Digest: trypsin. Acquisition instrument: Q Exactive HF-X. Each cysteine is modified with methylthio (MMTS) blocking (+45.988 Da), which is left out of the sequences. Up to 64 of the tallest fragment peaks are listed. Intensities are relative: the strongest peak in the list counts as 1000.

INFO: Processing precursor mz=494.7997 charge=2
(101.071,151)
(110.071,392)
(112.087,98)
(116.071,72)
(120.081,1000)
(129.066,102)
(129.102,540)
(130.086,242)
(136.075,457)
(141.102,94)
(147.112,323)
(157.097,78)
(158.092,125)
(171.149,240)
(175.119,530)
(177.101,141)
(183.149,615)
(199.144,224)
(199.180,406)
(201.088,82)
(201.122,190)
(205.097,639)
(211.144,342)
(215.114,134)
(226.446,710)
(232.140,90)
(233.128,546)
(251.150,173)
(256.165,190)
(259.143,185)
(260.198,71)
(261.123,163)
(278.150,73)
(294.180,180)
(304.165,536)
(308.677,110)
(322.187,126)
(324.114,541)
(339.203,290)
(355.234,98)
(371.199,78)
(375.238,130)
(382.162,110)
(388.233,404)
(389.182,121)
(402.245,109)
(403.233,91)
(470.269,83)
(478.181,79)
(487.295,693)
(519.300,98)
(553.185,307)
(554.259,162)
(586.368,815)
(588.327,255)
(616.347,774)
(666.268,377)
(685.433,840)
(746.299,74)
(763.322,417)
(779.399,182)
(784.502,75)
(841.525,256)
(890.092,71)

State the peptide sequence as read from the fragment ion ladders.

Taking the precursor at m/z 494.7997 with its charge of 2+, we get a neutral mass of 987.585 Da.

y-ion ladder, read starting at the C-terminus, from H2O plus a proton (19.018):
y1 175.119: +156.101 = R
y2 232.140: +57.021 = G
y 388.233: +156.093 = a gap (could be R, or G + V, in either order)
y 487.295: +99.062 = V
y 586.368: +99.073 = V
y 685.433: +99.065 = V
y 784.502: +99.069 = V
y 841.525: +57.023 = G
The last y ion falls 147.07 short of MH+, which corresponds to F

b ladder, starting at 1.007 for a proton, read from the N-terminus:
b2 205.097: +204.090 = a gap (could be F + G, in either order)
b3 304.165: +99.068 = V
b4 403.233: +99.068 = V

These singly charged ions give only part of the sequence: FGVVVV[gap 156.093]GR.

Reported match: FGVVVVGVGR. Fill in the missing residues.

- GV: calculated 156.090, observed 156.093
Total: 987.587 Da calculated, 987.585 Da from the precursor.

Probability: 99%
Fragment ions: {"imm(R-NH3)": 112.09, "imm(F)": 120.08, "y1-NH3": 158.09, "y1": 175.12, "a2": 177.10, "b2": 205.10, "y2-NH3": 215.11, "y2": 232.14, "int GVV": 256.17, "b3": 304.17, "int GVVV": 355.23, "y4-NH3": 371.20, "a4": 375.24, "y4": 388.23, "b4": 403.23, "y5-NH3": 470.27, "y5": 487.30, "y6": 586.37, "y7": 685.43, "y8": 784.50, "y9": 841.53}